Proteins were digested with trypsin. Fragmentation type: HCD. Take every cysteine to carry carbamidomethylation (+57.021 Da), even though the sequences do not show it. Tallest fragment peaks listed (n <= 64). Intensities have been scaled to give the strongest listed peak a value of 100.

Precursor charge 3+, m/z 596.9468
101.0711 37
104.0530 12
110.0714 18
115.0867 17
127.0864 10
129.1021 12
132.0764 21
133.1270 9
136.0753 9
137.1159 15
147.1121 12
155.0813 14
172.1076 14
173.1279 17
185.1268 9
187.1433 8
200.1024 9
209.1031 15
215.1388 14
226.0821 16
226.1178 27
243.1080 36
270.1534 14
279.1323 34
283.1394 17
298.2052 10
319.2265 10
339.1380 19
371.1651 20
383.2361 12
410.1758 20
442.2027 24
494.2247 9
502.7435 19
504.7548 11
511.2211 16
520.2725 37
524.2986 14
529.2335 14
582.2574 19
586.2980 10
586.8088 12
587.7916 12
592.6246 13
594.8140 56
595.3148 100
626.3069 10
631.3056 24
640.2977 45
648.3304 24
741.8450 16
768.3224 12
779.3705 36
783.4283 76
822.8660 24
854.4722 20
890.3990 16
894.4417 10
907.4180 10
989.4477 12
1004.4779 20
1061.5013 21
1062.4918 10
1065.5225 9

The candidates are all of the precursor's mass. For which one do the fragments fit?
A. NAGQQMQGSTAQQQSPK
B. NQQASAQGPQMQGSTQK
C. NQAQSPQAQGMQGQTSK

The answer is B.

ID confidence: 0.99
Peak labels:
- y1, 147.1121
- y5, 520.2725
- y6, 648.3304
- y7, 779.3705
- y8, 907.4180
- y9, 1004.4779
- y9^2, 502.7435
- y10, 1061.5013
- b2, 243.1080
- b3, 371.1651
- b4, 442.2027
- b5, 529.2335
- y1-H2O, 129.1021
- y6-NH3, 631.3056
- y8-NH3, 890.3990
- y9-NH3^2, 494.2247
- b2-NH3, 226.0821
- b5-H2O, 511.2211
- b6-H2O, 582.2574
- b8-NH3, 768.3224
- int. QGP, 283.1394
- imm(Q), 101.0711
- imm(M), 104.0530
Probable second peptide in the scan: NSHAPPAETIR, 2+, precursor 596.81. Ions: b3 339.1380, b4 410.1758, y7 783.4283, y8 854.4722